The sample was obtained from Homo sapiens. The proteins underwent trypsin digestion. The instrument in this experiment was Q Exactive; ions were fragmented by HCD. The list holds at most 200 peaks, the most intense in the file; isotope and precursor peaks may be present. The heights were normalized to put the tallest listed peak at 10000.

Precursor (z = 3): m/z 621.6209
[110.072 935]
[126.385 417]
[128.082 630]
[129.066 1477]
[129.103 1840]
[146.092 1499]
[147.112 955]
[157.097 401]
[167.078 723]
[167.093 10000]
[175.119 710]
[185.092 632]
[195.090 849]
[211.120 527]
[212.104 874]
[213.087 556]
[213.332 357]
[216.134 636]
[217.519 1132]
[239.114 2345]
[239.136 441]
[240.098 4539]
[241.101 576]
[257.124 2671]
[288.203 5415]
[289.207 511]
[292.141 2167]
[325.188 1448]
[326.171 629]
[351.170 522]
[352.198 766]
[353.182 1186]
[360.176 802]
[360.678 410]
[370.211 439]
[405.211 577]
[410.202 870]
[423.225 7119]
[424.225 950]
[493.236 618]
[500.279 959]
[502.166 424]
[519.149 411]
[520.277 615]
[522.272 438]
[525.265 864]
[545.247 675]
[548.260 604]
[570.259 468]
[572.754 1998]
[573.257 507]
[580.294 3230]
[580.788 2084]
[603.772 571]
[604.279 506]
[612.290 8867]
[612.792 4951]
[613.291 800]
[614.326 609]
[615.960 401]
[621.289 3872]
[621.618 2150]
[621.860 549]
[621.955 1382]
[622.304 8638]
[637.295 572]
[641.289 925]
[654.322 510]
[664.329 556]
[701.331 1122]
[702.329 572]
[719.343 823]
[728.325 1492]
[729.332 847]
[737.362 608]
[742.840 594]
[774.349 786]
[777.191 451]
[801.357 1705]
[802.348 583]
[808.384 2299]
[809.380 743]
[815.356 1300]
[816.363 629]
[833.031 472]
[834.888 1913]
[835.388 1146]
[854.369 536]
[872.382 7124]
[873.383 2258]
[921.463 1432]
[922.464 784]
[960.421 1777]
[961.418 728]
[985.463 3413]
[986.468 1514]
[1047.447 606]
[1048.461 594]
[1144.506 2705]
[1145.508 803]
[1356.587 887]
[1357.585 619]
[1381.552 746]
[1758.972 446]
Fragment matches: y1 +R (175.119) | y2 +L (288.203) | y4 +PD (500.279) | y5 +N (614.326) | y6 +C(+57.02) (774.349) | y8 +GE (960.421) | y9 +S (1047.447) | y10 +P (1144.506) | y10(2+) (572.754) | y12 +PD (1356.587) | y13(2+) +K (742.840) | y15(2+) +PS (834.888) | b2 +H(+57.02)P (292.141) | b6 (719.343) | b6(2+) (360.176) | b10(2+) (545.247) | b6-H2O (701.331) | b6-H2O(2+) (351.170) | a1 (167.093) | precursor(3+) (621.618) | internal PDL (326.171) | internal PSKPD (525.265) | immonium H (110.072) | y2 13C (289.207) | b6(2+) 13C (360.678) | y10(2+) 13C (573.257) | precursor(3+) 13C (621.955) | b6-H2O 13C (702.329) | y15(2+) 13C (835.388) | y8 13C (961.418) | y10 13C (1145.508) | y12 13C (1357.585)
Candidates:
#1 H(+57.02)PSKPDPSGEC(+57.02)NPDLR, probability 75%
#2 (+57.02)-HPSKPDPSGEC(+57.02)NPDLR, probability 15%
The doubt is over which residue is modified.
Species: Homo sapiens